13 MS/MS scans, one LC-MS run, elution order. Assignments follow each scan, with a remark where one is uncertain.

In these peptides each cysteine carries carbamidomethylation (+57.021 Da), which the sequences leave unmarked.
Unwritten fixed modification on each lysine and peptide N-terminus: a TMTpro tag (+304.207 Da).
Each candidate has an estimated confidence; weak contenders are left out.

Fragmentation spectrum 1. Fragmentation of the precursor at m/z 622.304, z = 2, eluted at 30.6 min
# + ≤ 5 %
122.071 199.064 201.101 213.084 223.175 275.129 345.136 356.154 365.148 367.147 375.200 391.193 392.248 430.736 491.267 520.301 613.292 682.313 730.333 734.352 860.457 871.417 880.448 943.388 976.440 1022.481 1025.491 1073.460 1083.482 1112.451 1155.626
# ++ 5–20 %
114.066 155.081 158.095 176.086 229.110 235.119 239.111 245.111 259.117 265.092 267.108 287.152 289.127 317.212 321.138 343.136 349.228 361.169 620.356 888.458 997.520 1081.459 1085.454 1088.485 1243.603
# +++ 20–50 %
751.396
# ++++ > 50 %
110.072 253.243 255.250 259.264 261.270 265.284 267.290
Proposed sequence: unknown

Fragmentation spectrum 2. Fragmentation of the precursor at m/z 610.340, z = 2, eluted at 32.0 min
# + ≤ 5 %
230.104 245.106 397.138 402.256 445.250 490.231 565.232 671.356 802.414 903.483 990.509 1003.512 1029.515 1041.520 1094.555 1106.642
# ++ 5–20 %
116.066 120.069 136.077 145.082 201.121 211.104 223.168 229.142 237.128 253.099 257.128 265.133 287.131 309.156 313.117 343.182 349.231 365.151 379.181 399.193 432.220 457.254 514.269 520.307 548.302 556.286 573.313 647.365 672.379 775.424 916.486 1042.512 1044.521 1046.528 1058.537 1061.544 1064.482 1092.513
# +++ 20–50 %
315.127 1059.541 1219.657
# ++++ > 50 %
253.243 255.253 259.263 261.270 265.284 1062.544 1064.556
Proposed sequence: NEVQAGAAR (uncertain)
Assigned peaks: 445.250 = y5; 520.307 = a2; 548.302 = b2; 556.286 = y6-17; 573.313 = y6; 647.365 = b3; 672.379 = y7; 775.424 = b4; 903.483 = b6

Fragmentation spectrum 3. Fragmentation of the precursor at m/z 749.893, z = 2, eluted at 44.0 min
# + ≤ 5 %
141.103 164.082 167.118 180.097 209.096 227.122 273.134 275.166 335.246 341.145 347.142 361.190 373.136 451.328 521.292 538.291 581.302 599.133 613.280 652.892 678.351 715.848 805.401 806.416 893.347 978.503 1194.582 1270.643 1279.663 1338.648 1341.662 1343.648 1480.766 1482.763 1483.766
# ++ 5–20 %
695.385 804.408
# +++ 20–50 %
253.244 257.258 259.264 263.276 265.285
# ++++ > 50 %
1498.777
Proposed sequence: SEPGEPPPASAR (uncertain)
Assigned peaks: 521.292 = b2; 581.302 = y6-17; 678.351 = y7-17; 695.385 = y7; 804.408 = b5; 806.416 = y8-18; 978.503 = y10; 1498.777 = prec

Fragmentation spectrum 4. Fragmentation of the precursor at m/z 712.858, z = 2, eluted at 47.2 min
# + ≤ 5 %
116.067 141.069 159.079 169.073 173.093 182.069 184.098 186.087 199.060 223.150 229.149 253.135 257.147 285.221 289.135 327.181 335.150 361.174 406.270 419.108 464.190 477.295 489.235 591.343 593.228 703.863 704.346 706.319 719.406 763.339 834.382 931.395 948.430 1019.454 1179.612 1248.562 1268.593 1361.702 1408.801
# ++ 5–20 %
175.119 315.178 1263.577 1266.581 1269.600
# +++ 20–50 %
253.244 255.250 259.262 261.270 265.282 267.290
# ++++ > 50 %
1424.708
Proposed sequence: TANAGIEECR (probable)
Assigned peaks: 175.119 = y1; 335.150 = y2; 406.270 = b1; 464.190 = y3; 477.295 = b2; 591.343 = b3; 593.228 = y4; 703.863 = prec-18^2+; 704.346 = prec-17^2+; 706.319 = y5; 719.406 = b5; 763.339 = y6; 834.382 = y7; 931.395 = y8-17; 948.430 = y8; 1019.454 = y9; 1424.708 = prec

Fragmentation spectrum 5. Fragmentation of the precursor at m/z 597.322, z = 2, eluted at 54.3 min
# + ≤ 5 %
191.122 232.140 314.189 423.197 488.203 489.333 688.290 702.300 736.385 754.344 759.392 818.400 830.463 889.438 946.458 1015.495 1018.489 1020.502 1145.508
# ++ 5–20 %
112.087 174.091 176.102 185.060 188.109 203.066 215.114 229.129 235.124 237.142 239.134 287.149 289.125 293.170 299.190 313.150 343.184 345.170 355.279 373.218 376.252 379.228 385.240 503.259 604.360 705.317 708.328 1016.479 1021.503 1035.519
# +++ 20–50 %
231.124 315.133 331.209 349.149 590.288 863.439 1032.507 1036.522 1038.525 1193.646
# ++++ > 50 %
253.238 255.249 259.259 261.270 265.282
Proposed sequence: AIDSGDVGR (probable)
Assigned peaks: 112.087 = immonium R-17; 215.114 = y2-17; 232.140 = y2; 331.209 = y3; 376.252 = b1; 489.333 = b2; 503.259 = y5; 590.288 = y6; 604.360 = b3; 688.290 = y7-17; 705.317 = y7; 818.400 = y8; 863.439 = b6; 1193.646 = prec

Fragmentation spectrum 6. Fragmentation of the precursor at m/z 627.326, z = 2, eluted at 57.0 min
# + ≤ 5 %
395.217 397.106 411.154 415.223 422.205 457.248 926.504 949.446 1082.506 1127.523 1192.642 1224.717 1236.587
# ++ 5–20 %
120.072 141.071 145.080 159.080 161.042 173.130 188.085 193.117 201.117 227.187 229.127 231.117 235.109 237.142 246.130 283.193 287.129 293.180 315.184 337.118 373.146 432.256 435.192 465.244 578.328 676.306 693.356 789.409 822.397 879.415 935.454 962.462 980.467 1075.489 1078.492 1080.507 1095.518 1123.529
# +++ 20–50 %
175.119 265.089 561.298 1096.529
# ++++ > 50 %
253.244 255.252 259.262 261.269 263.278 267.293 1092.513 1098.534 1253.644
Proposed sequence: CLDEGTVR (probable)
Assigned peaks: 175.119 = y1; 432.256 = y4; 465.244 = b1; 561.298 = y5; 578.328 = b2; 693.356 = b3; 789.409 = y7; 822.397 = b4; 879.415 = b5; 962.462 = b6-18; 980.467 = b6; 1253.644 = prec

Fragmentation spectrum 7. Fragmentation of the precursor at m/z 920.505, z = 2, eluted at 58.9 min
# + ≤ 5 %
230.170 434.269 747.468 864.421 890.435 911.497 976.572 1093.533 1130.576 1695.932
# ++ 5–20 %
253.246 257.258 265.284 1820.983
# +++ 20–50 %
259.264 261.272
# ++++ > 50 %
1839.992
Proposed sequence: ETAEEAGTPQAK (uncertain)
Assigned peaks: 747.468 = y4; 864.421 = b5; 911.497 = prec-18^2+; 976.572 = y7; 1093.533 = b8; 1839.992 = prec

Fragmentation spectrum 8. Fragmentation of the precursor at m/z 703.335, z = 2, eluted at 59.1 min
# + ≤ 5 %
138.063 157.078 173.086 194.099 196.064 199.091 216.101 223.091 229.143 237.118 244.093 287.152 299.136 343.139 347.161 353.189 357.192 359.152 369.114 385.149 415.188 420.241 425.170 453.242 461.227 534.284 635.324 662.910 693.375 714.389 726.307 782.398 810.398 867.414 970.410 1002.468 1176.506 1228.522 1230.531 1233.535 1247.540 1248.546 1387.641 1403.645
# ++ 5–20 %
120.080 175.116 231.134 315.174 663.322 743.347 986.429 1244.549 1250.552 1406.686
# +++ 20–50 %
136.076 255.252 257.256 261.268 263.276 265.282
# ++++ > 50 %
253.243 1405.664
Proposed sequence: DNEFGYSNR (favoured)
Assigned peaks: 120.080 = immonium F; 136.076 = immonium Y; 175.116 = y1; 420.241 = b1; 534.284 = b2; 635.324 = a3; 663.322 = b3; 743.347 = y6; 782.398 = a4; 810.398 = b4; 867.414 = b5; 986.429 = y8; 1405.664 = prec

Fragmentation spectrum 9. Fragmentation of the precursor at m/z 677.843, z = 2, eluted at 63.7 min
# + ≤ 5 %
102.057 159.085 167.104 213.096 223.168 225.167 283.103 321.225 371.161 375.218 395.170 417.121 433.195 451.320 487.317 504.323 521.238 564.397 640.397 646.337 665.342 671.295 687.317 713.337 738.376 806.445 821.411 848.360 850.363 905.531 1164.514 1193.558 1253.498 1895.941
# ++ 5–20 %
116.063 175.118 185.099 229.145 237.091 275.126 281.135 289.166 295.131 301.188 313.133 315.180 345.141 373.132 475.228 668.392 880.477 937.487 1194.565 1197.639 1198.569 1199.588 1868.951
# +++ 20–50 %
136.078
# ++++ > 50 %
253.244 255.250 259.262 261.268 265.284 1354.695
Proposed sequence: SLYPDGEGGR (uncertain)
Assigned peaks: 136.078 = immonium Y; 175.118 = y1; 289.166 = y3; 475.228 = y5; 487.317 = b2-18; 640.397 = a3; 668.392 = b3; 687.317 = y7; 850.363 = y8; 880.477 = b5; 937.487 = b6; 1354.695 = prec

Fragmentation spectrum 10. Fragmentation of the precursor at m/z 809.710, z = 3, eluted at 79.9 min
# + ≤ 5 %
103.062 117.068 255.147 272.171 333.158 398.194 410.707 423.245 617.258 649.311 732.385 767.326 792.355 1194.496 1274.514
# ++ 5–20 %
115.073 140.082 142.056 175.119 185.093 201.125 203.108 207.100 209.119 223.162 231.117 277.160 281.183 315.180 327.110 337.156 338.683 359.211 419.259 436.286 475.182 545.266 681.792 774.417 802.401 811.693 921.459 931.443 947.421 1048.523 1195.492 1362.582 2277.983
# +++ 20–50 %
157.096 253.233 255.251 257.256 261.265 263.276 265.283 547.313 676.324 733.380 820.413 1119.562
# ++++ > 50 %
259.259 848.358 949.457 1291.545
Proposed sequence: NQEGSEVAP(ox)SCVGDMADSPR as its M+1 isotope (probable)
Assigned peaks: 175.119 = y1; 255.147 = y2-17; 272.171 = y2; 419.259 = b1; 545.266 = y5; 547.313 = b2; 733.380 = b4; 802.401 = b5-18; 820.413 = b5; 848.358 = y8; 921.459 = a6; 931.443 = b6-18; 947.421 = y9; 949.457 = b6; 1048.523 = b7; 1119.562 = b8; 1194.496 = y11; 1195.492 = y11 13C

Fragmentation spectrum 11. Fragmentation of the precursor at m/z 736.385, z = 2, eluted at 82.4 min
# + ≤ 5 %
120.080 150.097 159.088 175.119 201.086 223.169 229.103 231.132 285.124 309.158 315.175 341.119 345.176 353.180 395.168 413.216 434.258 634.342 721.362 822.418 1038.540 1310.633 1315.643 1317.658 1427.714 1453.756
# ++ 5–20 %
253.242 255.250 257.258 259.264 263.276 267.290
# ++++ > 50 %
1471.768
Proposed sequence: EAESTLQSFR (favoured)
Assigned peaks: 120.080 = immonium F; 175.119 = y1; 434.258 = b1; 634.342 = b3; 721.362 = b4; 822.418 = b5; 1038.540 = y9; 1471.768 = prec

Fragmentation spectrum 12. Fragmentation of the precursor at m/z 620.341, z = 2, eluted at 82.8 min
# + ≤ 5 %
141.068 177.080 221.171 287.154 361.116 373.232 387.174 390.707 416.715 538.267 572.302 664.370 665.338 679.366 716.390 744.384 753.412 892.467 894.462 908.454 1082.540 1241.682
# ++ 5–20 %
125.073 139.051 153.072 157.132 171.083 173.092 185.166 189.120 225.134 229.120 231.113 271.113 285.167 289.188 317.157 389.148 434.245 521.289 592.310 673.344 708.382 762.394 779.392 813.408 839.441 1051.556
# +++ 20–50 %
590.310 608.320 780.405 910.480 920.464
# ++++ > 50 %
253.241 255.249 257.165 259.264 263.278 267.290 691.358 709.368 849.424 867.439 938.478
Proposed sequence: ESSTASALVA (secure)
Assigned peaks: 521.289 = b2; 590.310 = b3-18; 608.320 = b3; 691.358 = b4-18; 709.368 = b4; 762.394 = b5-18; 780.405 = b5; 839.441 = a6; 849.424 = b6-18; 867.439 = b6; 910.480 = a7; 920.464 = b7-18; 938.478 = b7; 1051.556 = b8

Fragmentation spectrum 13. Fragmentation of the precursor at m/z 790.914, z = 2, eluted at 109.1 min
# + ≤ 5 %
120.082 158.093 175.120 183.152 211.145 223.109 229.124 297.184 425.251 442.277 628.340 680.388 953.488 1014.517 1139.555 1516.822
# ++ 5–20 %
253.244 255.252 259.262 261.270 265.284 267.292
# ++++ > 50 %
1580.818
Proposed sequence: FDISADGEPLGR (probable)
Assigned peaks: 120.082 = immonium F; 158.093 = y1-17; 175.120 = y1; 425.251 = y4-17; 442.277 = y4; 628.340 = y6; 680.388 = b3; 953.488 = b6; 1014.517 = y10; 1139.555 = b8; 1580.818 = prec

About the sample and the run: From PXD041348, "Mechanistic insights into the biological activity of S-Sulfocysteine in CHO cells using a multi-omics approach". The sample was prepared from Cricetulus griseus. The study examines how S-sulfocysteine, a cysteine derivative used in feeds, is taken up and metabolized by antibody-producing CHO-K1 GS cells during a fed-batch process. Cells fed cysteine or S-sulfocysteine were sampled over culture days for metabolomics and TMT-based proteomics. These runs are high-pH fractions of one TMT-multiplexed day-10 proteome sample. Recorded for this sample: run type: fraction series; strain: CHO-K1 GS; material: cells; extract: tryptic peptides, high pH reversed-phase fraction; fraction: fraction 1. The protease used was trypsin. Instrument | timsTOF Pro.